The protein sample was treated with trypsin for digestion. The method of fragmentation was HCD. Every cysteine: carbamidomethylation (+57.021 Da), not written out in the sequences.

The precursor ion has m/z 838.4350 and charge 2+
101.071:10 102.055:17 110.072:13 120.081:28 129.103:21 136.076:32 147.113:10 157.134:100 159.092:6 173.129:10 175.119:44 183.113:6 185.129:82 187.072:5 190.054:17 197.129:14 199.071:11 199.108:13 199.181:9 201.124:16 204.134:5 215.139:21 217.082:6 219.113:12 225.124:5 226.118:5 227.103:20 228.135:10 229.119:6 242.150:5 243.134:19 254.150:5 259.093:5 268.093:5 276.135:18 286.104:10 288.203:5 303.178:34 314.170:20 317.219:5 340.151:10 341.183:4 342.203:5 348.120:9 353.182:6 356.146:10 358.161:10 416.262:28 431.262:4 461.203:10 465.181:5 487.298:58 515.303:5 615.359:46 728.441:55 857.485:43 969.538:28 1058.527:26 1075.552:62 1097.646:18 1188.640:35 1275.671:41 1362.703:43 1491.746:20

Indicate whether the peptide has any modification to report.
Reportable modification: yes; dioxidation on W7.

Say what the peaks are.
- y1, 175.119
- y2, 303.178
- y3, 416.262
- y4, 487.298
- y5, 615.359
- y6, 728.441
- y7, 857.485
- y8, 1075.552
- y9, 1188.640
- y10, 1275.671
- y11, 1362.703
- y12, 1491.746
- b2, 185.129
- b3, 314.170
- y8-17, 1058.527
- a2, 157.134
- int. SL-28, 173.129
- int. SL-18, 183.113
- int. ES-18, 199.071
- int. SL, 201.124
- int. LE-28, 215.139
- int. ES, 217.082
- int. LE-18, 225.124
- int. LQ, 242.150
- int. LE, 243.134
- int. W(diox)E, 348.120
- int. LW(diox)E, 461.203
- immonium Q, 101.071
- immonium E, 102.055
- immonium W, 159.092

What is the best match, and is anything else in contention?
1. ALESSLW(diox)ELQALQR (90%)

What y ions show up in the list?
y1, y2, y3, y4, y5, y6, y7, y8, y9, y10, y11 and y12.

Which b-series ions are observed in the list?
b2 and b3.

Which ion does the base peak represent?
At m/z 157.134 the ion is a2, which denotes the first 2 residues (AL), charge 1+, minus CO.

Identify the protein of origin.
Nucleolar complex protein 4 homolog (NOC4L, Q9BVI4, Homo sapiens), residues 430 to 443.